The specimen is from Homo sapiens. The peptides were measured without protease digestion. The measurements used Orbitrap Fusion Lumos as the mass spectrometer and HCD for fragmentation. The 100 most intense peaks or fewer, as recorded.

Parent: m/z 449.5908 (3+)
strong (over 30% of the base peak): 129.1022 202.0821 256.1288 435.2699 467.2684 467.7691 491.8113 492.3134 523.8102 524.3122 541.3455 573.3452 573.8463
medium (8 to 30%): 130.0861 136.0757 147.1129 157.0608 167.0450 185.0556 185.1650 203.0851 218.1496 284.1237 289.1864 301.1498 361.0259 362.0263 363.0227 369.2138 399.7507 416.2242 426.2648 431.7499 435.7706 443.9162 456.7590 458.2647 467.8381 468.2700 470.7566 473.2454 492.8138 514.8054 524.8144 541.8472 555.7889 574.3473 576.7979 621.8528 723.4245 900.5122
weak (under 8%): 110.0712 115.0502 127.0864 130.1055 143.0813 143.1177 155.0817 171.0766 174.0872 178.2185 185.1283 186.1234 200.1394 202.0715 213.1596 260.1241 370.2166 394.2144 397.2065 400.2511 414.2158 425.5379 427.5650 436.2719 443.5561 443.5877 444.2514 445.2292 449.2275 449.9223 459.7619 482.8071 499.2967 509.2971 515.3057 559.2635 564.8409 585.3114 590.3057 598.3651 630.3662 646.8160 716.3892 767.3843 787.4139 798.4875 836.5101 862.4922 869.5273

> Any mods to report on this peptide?
Yes, oxidation on M7.

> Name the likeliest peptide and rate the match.
SNVLAAM[Oxidation]RKAAAK
Estimated confidence: 99%

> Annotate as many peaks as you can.
147.1129 y1 | 218.1496 y2 | 289.1864 y3 | 862.4922 y8 | 431.7499 y8++ | 467.2684 y9++ | 523.8102 y10++ | 573.3452 y11++ | 630.3662 y12++ | 202.0821 b2 | 301.1498 b3 | 129.1022 y1-H2O | 130.0861 y1-NH3 | 200.1394 y2-H2O | 399.7507 y8-CH4SO++ | 869.5273 y9-CH4SO | 435.2699 y9-CH4SO++ | 491.8113 y10-CH4SO++ | 541.3455 y11-CH4SO++ | 598.3651 y12-CH4SO++ | 621.8528 y12-NH3++ | 185.0556 b2-NH3 | 284.1237 b3-NH3 | 397.2065 b4-NH3 | 174.0872 a2 | 443.5877 prec-H2O+++ | 443.9162 prec-NH3+++ | 130.1055 y1-H2O 13C | 203.0851 b2 13C | 400.2511 y8-CH4SO++ 13C | 435.7706 y9-CH4SO++ 13C | 436.2719 y9-CH4SO++ 13C2 | 444.2514 prec-NH3+++ 13C | 467.7691 y9++ 13C | 468.2700 y9++ 13C2 | 492.3134 y10-CH4SO++ 13C | 492.8138 y10-CH4SO++ 13C2 | 524.3122 y10++ 13C | 524.8144 y10++ 13C2 | 541.8472 y11-CH4SO++ 13C | 573.8463 y11++ 13C | 574.3473 y11++ 13C2